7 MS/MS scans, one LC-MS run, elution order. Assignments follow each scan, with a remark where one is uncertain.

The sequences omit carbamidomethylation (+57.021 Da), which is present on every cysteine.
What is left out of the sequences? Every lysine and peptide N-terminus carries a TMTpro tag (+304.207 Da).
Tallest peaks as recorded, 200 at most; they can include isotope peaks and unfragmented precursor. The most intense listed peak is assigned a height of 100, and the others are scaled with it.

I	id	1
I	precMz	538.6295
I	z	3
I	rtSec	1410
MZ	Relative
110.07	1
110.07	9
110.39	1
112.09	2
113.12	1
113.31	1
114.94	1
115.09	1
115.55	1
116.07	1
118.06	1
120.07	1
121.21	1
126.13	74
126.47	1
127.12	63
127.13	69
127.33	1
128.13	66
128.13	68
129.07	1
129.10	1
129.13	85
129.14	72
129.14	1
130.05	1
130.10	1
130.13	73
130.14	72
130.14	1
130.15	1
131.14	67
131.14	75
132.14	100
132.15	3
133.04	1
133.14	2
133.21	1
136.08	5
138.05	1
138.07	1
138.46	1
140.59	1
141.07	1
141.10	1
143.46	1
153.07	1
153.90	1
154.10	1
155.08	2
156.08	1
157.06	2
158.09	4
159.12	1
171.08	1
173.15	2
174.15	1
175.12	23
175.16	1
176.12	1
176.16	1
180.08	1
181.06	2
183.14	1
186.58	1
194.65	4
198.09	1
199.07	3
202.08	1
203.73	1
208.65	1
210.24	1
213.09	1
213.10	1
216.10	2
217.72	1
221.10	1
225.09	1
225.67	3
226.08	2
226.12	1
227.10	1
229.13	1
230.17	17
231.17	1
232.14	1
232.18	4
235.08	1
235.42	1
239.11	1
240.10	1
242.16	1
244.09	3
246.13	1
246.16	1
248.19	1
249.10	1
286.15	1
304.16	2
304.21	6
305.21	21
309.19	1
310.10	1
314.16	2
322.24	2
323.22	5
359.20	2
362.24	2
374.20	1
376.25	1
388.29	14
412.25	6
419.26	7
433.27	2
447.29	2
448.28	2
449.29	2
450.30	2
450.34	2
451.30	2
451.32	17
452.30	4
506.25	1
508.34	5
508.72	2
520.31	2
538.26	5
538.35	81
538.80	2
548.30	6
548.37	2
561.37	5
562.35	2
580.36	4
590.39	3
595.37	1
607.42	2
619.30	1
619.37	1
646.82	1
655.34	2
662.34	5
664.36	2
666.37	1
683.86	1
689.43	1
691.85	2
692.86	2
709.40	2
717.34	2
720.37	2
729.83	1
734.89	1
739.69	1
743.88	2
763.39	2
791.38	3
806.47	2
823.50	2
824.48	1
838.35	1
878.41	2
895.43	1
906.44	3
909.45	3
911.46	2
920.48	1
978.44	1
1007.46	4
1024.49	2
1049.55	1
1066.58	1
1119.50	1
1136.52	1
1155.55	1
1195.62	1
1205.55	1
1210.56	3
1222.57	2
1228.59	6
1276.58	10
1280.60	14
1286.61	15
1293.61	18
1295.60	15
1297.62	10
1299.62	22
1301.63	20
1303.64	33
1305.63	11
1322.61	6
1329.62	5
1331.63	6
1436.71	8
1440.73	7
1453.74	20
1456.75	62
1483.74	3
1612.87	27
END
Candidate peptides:
1. NENESEKR (90%)
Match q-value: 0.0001 | Order taken from the database: none
Fragment assignments:
m/z 112.09: imm. R-NH3
m/z 126.13: reporter ion
m/z 127.12: reporter ion
m/z 127.13: reporter ion
m/z 128.13: reporter ion
m/z 128.13: reporter ion
m/z 129.13: reporter ion
m/z 129.14: reporter ion
m/z 129.14: reporter ion
m/z 130.13: reporter ion
m/z 130.14: reporter ion
m/z 130.14: reporter ion
m/z 130.15: reporter ion
m/z 131.14: reporter ion
m/z 131.14: reporter ion
m/z 132.14: reporter ion
m/z 132.15: reporter ion
m/z 133.14: reporter ion
m/z 158.09: y1-NH3
m/z 175.12: y1
m/z 176.12: y1 M+1
m/z 304.21: y2 2+
m/z 305.21: tag ion
m/z 412.25: y4 2+
m/z 419.26: b1
m/z 520.31: a2
m/z 548.30: b2
m/z 590.39: y2-NH3
m/z 607.42: y2
m/z 662.34: b3
m/z 763.39: a4
m/z 791.38: b4
m/z 806.47: y4-NH3
m/z 823.50: y4
m/z 878.41: b5
m/z 1007.46: b6
m/z 1049.55: y6-NH3
m/z 1066.58: y6
m/z 1195.62: y7

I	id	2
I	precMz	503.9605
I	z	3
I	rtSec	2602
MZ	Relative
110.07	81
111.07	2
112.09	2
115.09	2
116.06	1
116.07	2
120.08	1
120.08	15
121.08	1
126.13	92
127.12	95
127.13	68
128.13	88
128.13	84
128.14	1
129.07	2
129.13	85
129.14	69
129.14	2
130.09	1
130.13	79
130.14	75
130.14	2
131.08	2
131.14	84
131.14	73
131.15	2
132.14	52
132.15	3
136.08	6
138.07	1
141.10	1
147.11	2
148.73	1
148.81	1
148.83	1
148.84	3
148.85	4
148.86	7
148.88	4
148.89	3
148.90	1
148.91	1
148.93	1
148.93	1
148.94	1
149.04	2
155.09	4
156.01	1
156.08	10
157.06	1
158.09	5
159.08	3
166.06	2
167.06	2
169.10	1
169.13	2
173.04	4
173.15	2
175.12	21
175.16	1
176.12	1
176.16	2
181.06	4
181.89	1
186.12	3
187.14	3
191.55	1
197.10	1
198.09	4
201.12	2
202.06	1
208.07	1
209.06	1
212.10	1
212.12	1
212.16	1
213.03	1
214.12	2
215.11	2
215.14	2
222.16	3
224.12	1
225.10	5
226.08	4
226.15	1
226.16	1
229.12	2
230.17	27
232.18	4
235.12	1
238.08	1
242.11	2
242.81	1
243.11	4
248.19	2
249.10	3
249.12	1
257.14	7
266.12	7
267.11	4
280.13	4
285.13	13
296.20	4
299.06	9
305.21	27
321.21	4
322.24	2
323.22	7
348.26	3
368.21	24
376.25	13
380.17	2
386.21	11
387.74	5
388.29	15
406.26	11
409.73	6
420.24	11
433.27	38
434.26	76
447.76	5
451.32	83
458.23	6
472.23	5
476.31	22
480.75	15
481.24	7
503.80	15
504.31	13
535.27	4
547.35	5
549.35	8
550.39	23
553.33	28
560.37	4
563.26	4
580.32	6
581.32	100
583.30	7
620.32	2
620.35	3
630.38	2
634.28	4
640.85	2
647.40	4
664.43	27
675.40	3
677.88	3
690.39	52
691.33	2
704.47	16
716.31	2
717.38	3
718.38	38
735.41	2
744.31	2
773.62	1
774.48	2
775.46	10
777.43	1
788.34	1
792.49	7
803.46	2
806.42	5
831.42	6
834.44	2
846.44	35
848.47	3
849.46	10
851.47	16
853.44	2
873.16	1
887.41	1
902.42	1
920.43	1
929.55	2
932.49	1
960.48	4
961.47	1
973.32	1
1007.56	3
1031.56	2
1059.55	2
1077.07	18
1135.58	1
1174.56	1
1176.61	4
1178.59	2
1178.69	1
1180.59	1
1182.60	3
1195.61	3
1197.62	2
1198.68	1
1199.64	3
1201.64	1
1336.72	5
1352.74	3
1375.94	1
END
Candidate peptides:
1. EFHQNVK (99%)
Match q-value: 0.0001 | Protein's organism: Mus musculus | Order taken from the database: none
Fragment assignments:
m/z 110.07: imm. H
m/z 111.07: imm. H M+1
m/z 120.08: imm. F
m/z 121.08: imm. F M+1
m/z 126.13: reporter ion
m/z 127.12: reporter ion
m/z 127.13: reporter ion
m/z 128.13: reporter ion
m/z 128.13: reporter ion
m/z 128.14: reporter ion
m/z 129.13: reporter ion
m/z 129.14: reporter ion
m/z 129.14: reporter ion
m/z 130.13: reporter ion
m/z 130.14: reporter ion
m/z 130.14: reporter ion
m/z 131.14: reporter ion
m/z 131.14: reporter ion
m/z 131.15: reporter ion
m/z 132.14: reporter ion
m/z 132.15: reporter ion
m/z 186.12: internal-NV-CO
m/z 214.12: internal-NV
m/z 215.11: internal-QN-CO
m/z 226.16: y1 2+
m/z 243.11: internal-QN
m/z 257.14: internal-FH-CO
m/z 266.12: internal-HQ
m/z 285.13: internal-FH
m/z 305.21: tag ion
m/z 380.17: internal-HQN
m/z 406.26: a1
m/z 434.26: b1
m/z 451.32: y1
m/z 472.23: b5-NH3 2+
m/z 480.75: b5 2+
m/z 550.39: y2
m/z 553.33: a2
m/z 581.32: b2
m/z 647.40: y3-NH3
m/z 664.43: y3
m/z 690.39: a3
m/z 718.38: b3
m/z 774.48: y4-H2O
m/z 775.46: y4-NH3
m/z 792.49: y4
m/z 846.44: b4
m/z 929.55: y5
m/z 932.49: a5
m/z 960.48: b5
m/z 1031.56: a6
m/z 1059.55: b6

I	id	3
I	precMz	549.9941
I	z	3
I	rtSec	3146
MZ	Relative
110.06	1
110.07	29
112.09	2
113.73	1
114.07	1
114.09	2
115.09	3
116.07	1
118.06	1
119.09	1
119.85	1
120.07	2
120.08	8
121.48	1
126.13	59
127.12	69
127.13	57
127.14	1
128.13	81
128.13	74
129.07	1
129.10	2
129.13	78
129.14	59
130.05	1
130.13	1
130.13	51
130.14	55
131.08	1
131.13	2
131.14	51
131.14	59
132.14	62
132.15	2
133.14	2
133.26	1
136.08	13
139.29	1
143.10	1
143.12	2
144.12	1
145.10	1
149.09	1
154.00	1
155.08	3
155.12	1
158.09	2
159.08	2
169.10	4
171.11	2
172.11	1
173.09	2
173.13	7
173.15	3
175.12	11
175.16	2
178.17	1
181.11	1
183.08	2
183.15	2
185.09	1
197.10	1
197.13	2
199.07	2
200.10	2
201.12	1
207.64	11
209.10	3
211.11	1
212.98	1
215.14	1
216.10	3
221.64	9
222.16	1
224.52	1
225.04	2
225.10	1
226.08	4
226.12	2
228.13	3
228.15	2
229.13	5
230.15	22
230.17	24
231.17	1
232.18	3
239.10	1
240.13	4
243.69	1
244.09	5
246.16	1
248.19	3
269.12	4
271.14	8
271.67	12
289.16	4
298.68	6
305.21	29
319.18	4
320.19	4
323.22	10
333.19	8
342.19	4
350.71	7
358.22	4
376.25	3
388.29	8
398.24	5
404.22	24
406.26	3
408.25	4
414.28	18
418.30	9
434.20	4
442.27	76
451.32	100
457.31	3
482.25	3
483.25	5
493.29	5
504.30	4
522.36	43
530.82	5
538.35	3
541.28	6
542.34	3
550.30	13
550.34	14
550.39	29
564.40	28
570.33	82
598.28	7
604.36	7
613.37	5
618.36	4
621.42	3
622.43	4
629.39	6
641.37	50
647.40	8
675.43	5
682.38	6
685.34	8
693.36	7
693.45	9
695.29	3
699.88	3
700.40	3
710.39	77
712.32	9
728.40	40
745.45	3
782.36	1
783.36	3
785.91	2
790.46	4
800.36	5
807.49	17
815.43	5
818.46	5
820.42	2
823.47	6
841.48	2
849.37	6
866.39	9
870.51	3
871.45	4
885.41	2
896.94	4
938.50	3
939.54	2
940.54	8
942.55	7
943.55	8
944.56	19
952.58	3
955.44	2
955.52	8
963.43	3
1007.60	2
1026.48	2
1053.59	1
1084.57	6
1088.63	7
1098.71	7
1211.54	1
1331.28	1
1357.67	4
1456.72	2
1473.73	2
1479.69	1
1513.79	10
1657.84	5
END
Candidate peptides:
1. HQASINELK (99%)
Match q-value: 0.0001 | Protein's organism: Mus musculus | Order taken from the database: none
Fragment assignments:
m/z 110.07: imm. H
m/z 126.13: reporter ion
m/z 127.12: reporter ion
m/z 127.13: reporter ion
m/z 127.14: reporter ion
m/z 128.13: reporter ion
m/z 128.13: reporter ion
m/z 129.13: reporter ion
m/z 129.14: reporter ion
m/z 130.13: reporter ion
m/z 130.13: reporter ion
m/z 130.14: reporter ion
m/z 131.08: internal-AS-CO
m/z 131.13: reporter ion
m/z 131.14: reporter ion
m/z 131.14: reporter ion
m/z 132.14: reporter ion
m/z 132.15: reporter ion
m/z 133.14: reporter ion
m/z 159.08: internal-AS
m/z 172.11: internal-QA-CO
m/z 173.13: internal-SI-CO
m/z 200.10: internal-QA
m/z 201.12: internal-SI
m/z 216.10: internal-NE-CO
m/z 221.64: b1 2+
m/z 226.08: internal-NE-H2O
m/z 228.13: internal-IN
m/z 244.09: internal-NE
m/z 305.21: tag ion
m/z 414.28: a1
m/z 442.27: b1
m/z 451.32: y1
m/z 530.82: y7-H2O 2+
m/z 542.34: a2
m/z 564.40: y2
m/z 570.33: b2
m/z 613.37: a3
m/z 641.37: b3
m/z 675.43: y3-H2O
m/z 693.45: y3
m/z 700.40: a4
m/z 710.39: b4-H2O
m/z 728.40: b4
m/z 790.46: y4-NH3
m/z 807.49: y4
m/z 823.47: b5-H2O
m/z 841.48: b5
m/z 938.50: b6-NH3
m/z 955.52: b6
m/z 1007.60: y6
m/z 1084.57: b7

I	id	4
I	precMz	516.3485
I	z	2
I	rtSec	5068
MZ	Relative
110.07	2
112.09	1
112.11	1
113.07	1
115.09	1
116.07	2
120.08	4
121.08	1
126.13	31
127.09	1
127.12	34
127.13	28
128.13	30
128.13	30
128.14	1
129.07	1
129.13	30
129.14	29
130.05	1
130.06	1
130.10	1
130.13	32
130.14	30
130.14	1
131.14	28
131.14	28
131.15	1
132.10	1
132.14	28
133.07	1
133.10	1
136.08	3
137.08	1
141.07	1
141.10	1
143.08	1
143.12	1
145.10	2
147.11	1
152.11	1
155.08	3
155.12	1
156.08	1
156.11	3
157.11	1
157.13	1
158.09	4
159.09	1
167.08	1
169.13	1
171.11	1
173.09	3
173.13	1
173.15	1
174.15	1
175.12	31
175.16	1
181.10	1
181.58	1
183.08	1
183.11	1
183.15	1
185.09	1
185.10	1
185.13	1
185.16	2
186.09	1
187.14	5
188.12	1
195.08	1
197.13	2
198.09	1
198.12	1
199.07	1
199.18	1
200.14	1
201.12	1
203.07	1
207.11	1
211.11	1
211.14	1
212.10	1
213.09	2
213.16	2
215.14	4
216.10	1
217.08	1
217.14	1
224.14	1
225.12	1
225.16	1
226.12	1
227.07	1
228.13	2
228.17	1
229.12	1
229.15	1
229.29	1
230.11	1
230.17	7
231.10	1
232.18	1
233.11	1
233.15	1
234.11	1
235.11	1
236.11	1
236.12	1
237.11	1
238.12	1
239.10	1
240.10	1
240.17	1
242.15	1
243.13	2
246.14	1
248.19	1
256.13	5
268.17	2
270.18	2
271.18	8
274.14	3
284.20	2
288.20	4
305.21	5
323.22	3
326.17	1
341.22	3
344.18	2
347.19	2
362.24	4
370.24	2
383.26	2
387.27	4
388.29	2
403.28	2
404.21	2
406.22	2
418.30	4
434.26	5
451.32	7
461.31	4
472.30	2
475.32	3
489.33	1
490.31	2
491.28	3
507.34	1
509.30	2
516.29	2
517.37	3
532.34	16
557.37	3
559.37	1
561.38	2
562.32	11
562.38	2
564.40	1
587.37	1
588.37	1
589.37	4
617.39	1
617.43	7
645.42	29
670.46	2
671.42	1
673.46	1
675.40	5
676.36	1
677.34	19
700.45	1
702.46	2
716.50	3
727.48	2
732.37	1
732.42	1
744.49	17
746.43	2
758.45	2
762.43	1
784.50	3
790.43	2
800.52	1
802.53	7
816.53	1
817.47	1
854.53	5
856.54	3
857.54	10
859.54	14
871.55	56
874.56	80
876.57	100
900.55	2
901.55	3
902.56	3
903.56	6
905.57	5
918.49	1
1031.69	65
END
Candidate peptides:
1. GLGLVIR (55%)
2. GLGIVLR (35%)
Fragment assignments (first sequence):
m/z 112.09: imm. R-NH3
m/z 126.13: reporter ion
m/z 127.12: reporter ion
m/z 127.13: reporter ion
m/z 128.13: reporter ion
m/z 128.13: reporter ion
m/z 128.14: reporter ion
m/z 129.13: reporter ion
m/z 129.14: reporter ion
m/z 130.13: reporter ion
m/z 130.14: reporter ion
m/z 130.14: reporter ion
m/z 131.14: reporter ion
m/z 131.14: reporter ion
m/z 131.15: reporter ion
m/z 132.14: reporter ion
m/z 157.11: y1-H2O
m/z 158.09: y1-NH3
m/z 175.12: y1
m/z 271.18: y2-NH3
m/z 288.20: y2
m/z 305.21: tag ion
m/z 362.24: b1
m/z 370.24: y3-NH3
m/z 387.27: y3
m/z 475.32: b2
m/z 507.34: precursor-H2O 2+
m/z 532.34: b3
m/z 557.37: y5
m/z 617.43: a4
m/z 645.42: b4
m/z 670.46: y6
m/z 716.50: a5
m/z 744.49: b5
m/z 1031.69: precursor

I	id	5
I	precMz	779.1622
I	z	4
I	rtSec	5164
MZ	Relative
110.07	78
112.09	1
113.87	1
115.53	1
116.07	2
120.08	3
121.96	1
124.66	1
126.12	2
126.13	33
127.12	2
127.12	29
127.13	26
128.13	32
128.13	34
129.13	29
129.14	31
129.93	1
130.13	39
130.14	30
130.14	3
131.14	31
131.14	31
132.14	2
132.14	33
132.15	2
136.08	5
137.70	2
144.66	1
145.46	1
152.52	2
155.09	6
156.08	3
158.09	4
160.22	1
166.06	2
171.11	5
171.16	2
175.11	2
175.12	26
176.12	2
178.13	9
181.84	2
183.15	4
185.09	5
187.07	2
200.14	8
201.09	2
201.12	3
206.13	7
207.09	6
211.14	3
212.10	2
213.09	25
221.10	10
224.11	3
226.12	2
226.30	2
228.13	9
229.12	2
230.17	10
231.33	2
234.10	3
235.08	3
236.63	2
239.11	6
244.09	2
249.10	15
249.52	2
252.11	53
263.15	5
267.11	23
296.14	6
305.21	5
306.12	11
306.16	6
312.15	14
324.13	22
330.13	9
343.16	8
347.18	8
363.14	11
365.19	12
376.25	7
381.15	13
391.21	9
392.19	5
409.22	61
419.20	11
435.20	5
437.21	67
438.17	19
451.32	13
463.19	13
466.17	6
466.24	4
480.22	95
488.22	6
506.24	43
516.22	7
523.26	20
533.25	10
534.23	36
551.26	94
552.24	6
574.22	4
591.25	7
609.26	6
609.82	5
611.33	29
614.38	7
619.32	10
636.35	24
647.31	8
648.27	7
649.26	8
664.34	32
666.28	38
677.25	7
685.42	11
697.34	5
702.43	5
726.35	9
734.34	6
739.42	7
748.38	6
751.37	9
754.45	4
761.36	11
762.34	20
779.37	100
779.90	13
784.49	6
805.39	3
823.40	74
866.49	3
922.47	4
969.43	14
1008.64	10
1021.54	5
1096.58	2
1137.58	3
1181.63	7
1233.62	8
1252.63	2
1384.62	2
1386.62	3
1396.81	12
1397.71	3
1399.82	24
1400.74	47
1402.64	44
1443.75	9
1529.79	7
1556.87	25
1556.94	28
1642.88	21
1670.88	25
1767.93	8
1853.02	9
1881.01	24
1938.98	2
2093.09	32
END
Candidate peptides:
1. AQDELSNRPQNLPLPDVVPDGELHR (99%)
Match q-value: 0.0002 | Protein's organism: Mus musculus | Order taken from the database: Q2-E4, L5-R8, P9-Q10, N11-L12, P15-D16, G21-H24
Fragment assignments:
m/z 110.07: imm. H
m/z 112.09: imm. R-NH3
m/z 126.12: reporter ion
m/z 126.13: reporter ion
m/z 127.12: reporter ion
m/z 127.12: reporter ion
m/z 127.13: reporter ion
m/z 128.13: reporter ion
m/z 128.13: reporter ion
m/z 129.13: reporter ion
m/z 129.14: reporter ion
m/z 130.13: reporter ion
m/z 130.14: reporter ion
m/z 130.14: reporter ion
m/z 131.14: reporter ion
m/z 131.14: reporter ion
m/z 132.14: reporter ion
m/z 132.14: reporter ion
m/z 132.15: reporter ion
m/z 158.09: y1-NH3
m/z 175.12: y1
m/z 176.12: y1 M+1
m/z 305.21: tag ion
m/z 312.15: internal-PDV
m/z 376.25: b1
m/z 437.21: internal-GELH
m/z 609.82: b8 2+
m/z 611.33: y5
m/z 726.35: y6
m/z 748.38: b4
m/z 805.39: y7-H2O
m/z 823.40: y7
m/z 922.47: y8
m/z 1021.54: y9
m/z 1096.58: b17 2+
m/z 1233.62: y11
m/z 1443.75: b10
m/z 1642.88: a12
m/z 1670.88: b12
m/z 1767.93: b13
m/z 1853.02: a14
m/z 1881.01: b14
m/z 2093.09: b16

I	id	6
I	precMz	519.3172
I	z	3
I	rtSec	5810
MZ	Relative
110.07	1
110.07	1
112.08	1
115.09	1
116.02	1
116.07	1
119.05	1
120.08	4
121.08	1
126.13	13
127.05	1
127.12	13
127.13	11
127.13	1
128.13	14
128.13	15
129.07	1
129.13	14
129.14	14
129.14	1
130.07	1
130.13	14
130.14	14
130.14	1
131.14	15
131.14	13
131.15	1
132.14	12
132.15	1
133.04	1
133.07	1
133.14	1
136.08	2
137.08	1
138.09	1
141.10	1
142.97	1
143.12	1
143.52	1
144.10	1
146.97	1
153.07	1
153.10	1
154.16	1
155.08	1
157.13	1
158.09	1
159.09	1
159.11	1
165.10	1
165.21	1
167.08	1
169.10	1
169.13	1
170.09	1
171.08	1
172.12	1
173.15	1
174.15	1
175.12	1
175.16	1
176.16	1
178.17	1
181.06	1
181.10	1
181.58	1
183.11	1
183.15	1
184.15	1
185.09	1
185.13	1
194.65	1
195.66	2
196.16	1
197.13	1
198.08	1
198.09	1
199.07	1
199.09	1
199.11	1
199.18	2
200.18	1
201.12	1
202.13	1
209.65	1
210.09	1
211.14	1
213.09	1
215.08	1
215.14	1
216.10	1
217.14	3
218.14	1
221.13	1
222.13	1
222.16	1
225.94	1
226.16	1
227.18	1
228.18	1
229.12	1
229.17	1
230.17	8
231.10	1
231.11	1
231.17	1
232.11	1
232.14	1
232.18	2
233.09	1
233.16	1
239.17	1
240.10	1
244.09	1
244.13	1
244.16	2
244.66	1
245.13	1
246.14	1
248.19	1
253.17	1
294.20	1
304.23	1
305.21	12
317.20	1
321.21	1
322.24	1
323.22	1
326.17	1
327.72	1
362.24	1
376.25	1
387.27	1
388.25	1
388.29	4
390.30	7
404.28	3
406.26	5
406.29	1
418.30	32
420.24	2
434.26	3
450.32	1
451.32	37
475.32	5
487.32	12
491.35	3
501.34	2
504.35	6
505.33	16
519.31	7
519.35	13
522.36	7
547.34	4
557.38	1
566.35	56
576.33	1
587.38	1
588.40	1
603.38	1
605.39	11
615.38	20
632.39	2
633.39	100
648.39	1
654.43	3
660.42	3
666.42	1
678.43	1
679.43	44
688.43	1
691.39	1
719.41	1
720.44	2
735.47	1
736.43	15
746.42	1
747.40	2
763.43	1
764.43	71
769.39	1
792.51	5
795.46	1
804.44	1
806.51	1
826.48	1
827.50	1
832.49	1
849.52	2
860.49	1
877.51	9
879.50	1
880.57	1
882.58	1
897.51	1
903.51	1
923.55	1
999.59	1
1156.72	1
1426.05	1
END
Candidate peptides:
1. LSQMILDK (99%)
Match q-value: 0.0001 | Protein's organism: Mus musculus | Order taken from the database: none
Fragment assignments:
m/z 126.13: reporter ion
m/z 127.12: reporter ion
m/z 127.13: reporter ion
m/z 127.13: reporter ion
m/z 128.13: reporter ion
m/z 128.13: reporter ion
m/z 129.13: reporter ion
m/z 129.14: reporter ion
m/z 129.14: reporter ion
m/z 130.13: reporter ion
m/z 130.14: reporter ion
m/z 130.14: reporter ion
m/z 131.14: reporter ion
m/z 131.14: reporter ion
m/z 131.15: reporter ion
m/z 132.14: reporter ion
m/z 132.15: reporter ion
m/z 133.14: reporter ion
m/z 198.09: internal-SQ-H2O
m/z 199.09: internal-SQ-H2O M+1
m/z 199.18: internal-IL-CO
m/z 200.18: internal-IL-CO M+1
m/z 201.12: internal-LD-CO
m/z 202.13: internal-LD-CO M+1
m/z 216.10: internal-SQ
m/z 217.14: internal-MI-CO
m/z 218.14: internal-MI-CO M+1
m/z 226.16: y1 2+
m/z 227.18: internal-IL
m/z 228.18: internal-IL M+1
m/z 229.12: internal-LD
m/z 245.13: internal-MI
m/z 246.14: internal-MI M+1
m/z 305.21: tag ion
m/z 388.25: y4-NH3 2+
m/z 390.30: a1
m/z 418.30: b1
m/z 451.32: y1
m/z 487.32: b2-H2O
m/z 505.33: b2
m/z 566.35: y2
m/z 605.39: a3
m/z 615.38: b3-H2O
m/z 633.39: b3
m/z 679.43: y3
m/z 736.43: a4
m/z 746.42: b4-H2O
m/z 747.40: b4-NH3
m/z 764.43: b4
m/z 792.51: y4
m/z 849.52: a5
m/z 860.49: b5-NH3
m/z 877.51: b5
m/z 923.55: y5

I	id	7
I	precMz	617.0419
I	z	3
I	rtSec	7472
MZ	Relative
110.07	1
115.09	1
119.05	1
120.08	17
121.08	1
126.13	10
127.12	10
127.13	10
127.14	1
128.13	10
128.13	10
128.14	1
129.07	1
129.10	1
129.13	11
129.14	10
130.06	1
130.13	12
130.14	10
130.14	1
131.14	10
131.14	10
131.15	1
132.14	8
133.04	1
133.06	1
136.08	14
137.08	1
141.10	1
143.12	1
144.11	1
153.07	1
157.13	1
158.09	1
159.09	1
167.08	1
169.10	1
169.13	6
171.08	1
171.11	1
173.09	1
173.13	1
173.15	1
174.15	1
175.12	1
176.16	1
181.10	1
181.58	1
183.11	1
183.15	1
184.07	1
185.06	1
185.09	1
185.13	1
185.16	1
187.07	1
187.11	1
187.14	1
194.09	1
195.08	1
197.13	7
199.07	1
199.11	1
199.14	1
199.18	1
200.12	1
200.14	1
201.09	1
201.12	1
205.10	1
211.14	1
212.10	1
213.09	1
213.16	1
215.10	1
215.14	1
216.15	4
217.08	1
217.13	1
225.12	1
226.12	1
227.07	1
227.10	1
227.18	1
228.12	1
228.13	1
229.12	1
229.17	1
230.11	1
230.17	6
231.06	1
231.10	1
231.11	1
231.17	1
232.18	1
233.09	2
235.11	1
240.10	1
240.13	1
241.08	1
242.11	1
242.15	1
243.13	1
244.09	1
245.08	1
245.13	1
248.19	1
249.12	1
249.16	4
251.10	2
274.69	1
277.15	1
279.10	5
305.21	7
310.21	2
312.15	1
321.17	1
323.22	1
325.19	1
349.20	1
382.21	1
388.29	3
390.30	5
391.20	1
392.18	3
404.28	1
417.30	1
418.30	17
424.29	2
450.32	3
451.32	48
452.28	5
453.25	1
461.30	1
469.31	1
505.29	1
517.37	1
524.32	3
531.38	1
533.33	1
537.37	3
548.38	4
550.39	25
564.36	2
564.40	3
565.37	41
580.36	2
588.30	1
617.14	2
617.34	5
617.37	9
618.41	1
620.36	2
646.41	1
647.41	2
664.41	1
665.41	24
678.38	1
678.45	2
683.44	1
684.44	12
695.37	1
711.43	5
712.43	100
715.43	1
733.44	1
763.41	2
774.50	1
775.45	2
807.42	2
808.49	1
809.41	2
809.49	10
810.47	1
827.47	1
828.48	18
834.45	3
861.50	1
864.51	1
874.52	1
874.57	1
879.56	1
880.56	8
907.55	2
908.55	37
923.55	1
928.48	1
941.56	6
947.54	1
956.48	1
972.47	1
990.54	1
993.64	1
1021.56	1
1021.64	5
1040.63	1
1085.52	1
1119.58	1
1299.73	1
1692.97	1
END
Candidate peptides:
1. LFFPVIYDVK (99%)
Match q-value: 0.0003 | Protein's organism: Mus musculus | Order taken from the database: none
Fragment assignments:
m/z 120.08: imm. F
m/z 121.08: imm. F M+1
m/z 126.13: reporter ion
m/z 127.12: reporter ion
m/z 127.13: reporter ion
m/z 127.14: reporter ion
m/z 128.13: reporter ion
m/z 128.13: reporter ion
m/z 128.14: reporter ion
m/z 129.13: reporter ion
m/z 129.14: reporter ion
m/z 130.13: reporter ion
m/z 130.14: reporter ion
m/z 130.14: reporter ion
m/z 131.14: reporter ion
m/z 131.14: reporter ion
m/z 131.15: reporter ion
m/z 132.14: reporter ion
m/z 136.08: imm. Y
m/z 137.08: imm. Y M+1
m/z 169.13: internal-PV-CO
m/z 185.16: internal-VI-CO
m/z 187.11: internal-DV-CO
m/z 197.13: internal-PV
m/z 213.16: internal-VI
m/z 215.10: internal-DV
m/z 217.13: internal-FP-CO
m/z 245.13: internal-FP
m/z 249.16: internal-IY-CO
m/z 251.10: internal-YD-CO
m/z 277.15: internal-IY
m/z 279.10: internal-YD
m/z 305.21: tag ion
m/z 310.21: internal-PVI
m/z 390.30: a1
m/z 392.18: internal-IYD
m/z 418.30: b1
m/z 451.32: y1
m/z 537.37: a2
m/z 550.39: y2
m/z 565.37: b2
m/z 588.30: internal-PVIYD
m/z 647.41: y3-H2O
m/z 665.41: y3
m/z 684.44: a3
m/z 712.43: b3
m/z 809.49: b4
m/z 810.47: y4-H2O
m/z 828.48: y4
m/z 880.56: a5
m/z 908.55: b5
m/z 923.55: y5-H2O
m/z 941.56: y5
m/z 993.64: a6
m/z 1021.64: b6
m/z 1040.63: y6
m/z 1299.73: b8

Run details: Material from Mus musculus was analysed. The sample: material: chondrocytes; extract: total protein (unenriched); fraction: 04. Proteins were subjected to digestion with trypsin. Analysis was carried out on Orbitrap Fusion Lumos.